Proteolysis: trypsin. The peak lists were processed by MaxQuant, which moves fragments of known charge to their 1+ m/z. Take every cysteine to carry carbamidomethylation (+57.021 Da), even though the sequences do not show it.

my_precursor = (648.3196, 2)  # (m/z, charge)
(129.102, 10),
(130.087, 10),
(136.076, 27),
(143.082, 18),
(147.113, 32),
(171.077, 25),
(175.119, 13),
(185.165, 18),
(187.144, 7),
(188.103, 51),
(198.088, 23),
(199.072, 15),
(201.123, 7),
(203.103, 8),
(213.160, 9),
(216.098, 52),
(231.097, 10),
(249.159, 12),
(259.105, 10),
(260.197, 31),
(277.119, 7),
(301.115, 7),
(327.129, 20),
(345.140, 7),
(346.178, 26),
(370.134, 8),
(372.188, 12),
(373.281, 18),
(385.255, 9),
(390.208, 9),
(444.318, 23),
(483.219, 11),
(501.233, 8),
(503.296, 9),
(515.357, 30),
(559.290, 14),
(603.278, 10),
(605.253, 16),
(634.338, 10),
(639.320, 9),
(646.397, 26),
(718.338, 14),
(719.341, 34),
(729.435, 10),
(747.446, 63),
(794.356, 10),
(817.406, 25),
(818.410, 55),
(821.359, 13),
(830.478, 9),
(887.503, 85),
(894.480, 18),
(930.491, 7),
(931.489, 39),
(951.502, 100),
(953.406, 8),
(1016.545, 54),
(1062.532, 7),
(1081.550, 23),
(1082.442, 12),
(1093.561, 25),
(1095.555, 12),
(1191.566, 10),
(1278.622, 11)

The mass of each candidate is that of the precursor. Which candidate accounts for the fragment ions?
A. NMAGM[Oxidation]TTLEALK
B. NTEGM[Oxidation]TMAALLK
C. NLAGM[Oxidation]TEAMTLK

B
b and y ions matched to peaks: 2 for A, 11 for B and 2 for C.

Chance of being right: 0.99
Peaks accounted for: 129.102: y1-H2O; 130.087: y1-NH3; 143.082: int(AA); 147.113: y1; 188.103: a2; 198.088: b2-H2O; 199.072: b2-NH3; 203.103: int(TE-CO); 216.098: b2; 231.097: int(TE); 260.197: y2; 327.129: b3-H2O; 345.140: b3; 373.281: y3; 444.318: y4; 515.357: y5; 639.320: prec-H2O++; 646.397: y6; 729.435: y7-H2O; 747.446: y7; 830.478: y8-CH4SO; 887.503: y9-CH4SO; 894.480: y8; 951.502: y9; 1016.545: y10-CH4SO; 1062.532: y10-H2O